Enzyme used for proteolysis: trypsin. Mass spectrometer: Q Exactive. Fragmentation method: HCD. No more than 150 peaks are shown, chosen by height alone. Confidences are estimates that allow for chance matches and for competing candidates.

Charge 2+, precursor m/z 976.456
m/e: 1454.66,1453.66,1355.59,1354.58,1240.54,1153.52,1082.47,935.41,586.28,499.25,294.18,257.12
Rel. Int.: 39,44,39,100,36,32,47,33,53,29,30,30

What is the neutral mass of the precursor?
1950.897 Da [(m/z − 1.00728) × 2].

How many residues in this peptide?
Peptide length = 17 residues.

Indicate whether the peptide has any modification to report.
No, none.

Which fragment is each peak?
294.18 = y2 +FK; 586.28 = y4 +YE; 935.41 = y7 +GYE; 1082.47 = y8 +F; 1153.52 = y9 +A; 1240.54 = y10 +S; 1354.58 = y11 +N; 1453.66 = y12 +V; 257.12 = b3 +AAN; 499.25 = b5 +EL; 1355.59 = y11 isotope; 1454.66 = y12 isotope

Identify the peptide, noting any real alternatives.
AANELVNSAFGYEYEFK
Reliability: 99%

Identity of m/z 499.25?
At m/z 499.25: b5, corresponding to the first 5 residues (AANEL), charge 1+.

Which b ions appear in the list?
b3 and b5.

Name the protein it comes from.
KH domain-containing protein YLL032C (YLL032C, Q07834), residues 629 to 645.

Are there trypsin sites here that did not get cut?
Missed cleavages: none.